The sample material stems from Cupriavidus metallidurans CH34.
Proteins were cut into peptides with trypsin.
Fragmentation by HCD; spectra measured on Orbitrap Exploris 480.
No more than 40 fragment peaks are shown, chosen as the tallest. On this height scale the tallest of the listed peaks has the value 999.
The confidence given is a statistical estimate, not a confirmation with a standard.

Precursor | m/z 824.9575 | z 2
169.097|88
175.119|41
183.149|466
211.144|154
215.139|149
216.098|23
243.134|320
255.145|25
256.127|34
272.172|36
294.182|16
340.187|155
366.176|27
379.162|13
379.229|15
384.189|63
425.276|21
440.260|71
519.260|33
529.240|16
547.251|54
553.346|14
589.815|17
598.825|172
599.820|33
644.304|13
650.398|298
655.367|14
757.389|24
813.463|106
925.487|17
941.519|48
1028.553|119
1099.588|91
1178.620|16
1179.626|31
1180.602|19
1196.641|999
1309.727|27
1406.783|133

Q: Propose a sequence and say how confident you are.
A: IEPIPASQYPLPAPR 0.99

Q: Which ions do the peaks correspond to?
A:
m/z 175.119: y1
m/z 272.172: y2
m/z 440.260: y4
m/z 553.346: y5
m/z 650.398: y6
m/z 813.463: y7
m/z 941.519: y8
m/z 1028.553: y9
m/z 1099.588: y10
m/z 1196.641: y11
m/z 598.825: y11 2+
m/z 1309.727: y12
m/z 655.367: y12 2+
m/z 1406.783: y13
m/z 243.134: b2
m/z 340.187: b3
m/z 255.145: y2-NH3
m/z 1179.626: y11-NH3
m/z 589.815: y11-H2O 2+
m/z 215.139: a2
m/z 169.097: int. PA
m/z 183.149: int. PI-CO
m/z 211.144: int. PI
m/z 216.098: int. SQ
m/z 256.127: int. PAS
m/z 379.162: int. SQY
m/z 384.189: int. PASQ
m/z 547.251: int. PASQY
m/z 644.304: int. PASQYP

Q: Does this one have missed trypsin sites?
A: No, none.

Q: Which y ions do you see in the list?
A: y1, y2, y4, y5, y6, y7, y8, y9, y10, y11, y12 and y13.

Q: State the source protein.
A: dTDP-4-dehydrorhamnose reductase (rfbD, Q1LJR9), residues 257 to 271.